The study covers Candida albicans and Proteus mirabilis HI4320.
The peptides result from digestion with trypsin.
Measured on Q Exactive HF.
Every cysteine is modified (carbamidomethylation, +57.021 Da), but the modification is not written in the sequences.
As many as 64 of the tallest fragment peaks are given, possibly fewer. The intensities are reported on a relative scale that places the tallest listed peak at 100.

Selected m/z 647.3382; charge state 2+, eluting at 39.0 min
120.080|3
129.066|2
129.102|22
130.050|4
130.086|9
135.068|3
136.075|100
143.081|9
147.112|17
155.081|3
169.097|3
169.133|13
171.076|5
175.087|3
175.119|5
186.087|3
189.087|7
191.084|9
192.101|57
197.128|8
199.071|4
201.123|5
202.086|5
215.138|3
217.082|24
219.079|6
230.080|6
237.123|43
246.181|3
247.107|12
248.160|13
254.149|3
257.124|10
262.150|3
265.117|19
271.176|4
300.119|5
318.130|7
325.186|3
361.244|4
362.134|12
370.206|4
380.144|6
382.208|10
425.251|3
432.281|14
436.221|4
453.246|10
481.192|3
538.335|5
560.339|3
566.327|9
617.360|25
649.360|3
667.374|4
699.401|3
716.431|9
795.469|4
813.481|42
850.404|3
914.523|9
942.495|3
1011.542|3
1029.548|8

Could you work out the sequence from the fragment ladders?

Precursor m/z 647.3382, charge 2+, neutral mass 1292.662 Da.

The y ions, taken from the C-terminus, build up from water plus a proton (19.018):
y1 147.112: +128.094 = K
y2 248.160: +101.048 = T
y3 361.244: +113.084 = L/I
y4 432.281: +71.037 = A
y5 560.339: +128.058 = Q
y6 617.360: +57.021 = G
y7 716.431: +99.071 = V
y8 813.481: +97.050 = P
y9 914.523: +101.042 = T
y10 1029.548: +115.025 = D
Last y ion to MH+: 264.12 = possibly T + Y

b ions: N-terminus first, starting mass one proton (1.007):
b2 265.117: +264.110 = possibly T + Y
b3 380.144: +115.027 = D
b4 481.192: +101.048 = T

Sequence with mass gaps: (264.110 Da)DTPVGQALTK. L is written for L/I.

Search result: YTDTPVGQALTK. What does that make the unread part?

264.110: YT, 264.111 by calculation
Calculated mass 1292.661 Da; observed 1292.662 Da.

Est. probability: 99%
Assigned peaks:
129.102	y1-H2O+
130.086	y1-NH3+
136.075	Imm-Y
147.112	y1+
169.133	int. PV-CO
186.087	int. GQ
189.087	int. TD-CO
197.128	int. PV
199.071	int. TD-H2O
215.138	int. LT
217.082	int. TD
237.123	a2+
247.107	b2-H2O+
248.160	y2+
254.149	int. PVG
257.124	int. GQA
265.117	b2+
300.119	int. TDT-H2O
318.130	int. TDT
361.244	y3+
362.134	b3-H2O+
370.206	int. GQAL
380.144	b3+
382.208	int. PVGQ
432.281	y4+
453.246	int. PVGQA
481.192	b4+
560.339	y5+
566.327	int. PVGQAL
617.360	y6+
699.401	y7-NH3+
716.431	y7+
795.469	y8-H2O+
813.481	y8+
914.523	y9+
1011.542	y10-H2O+
1029.548	y10+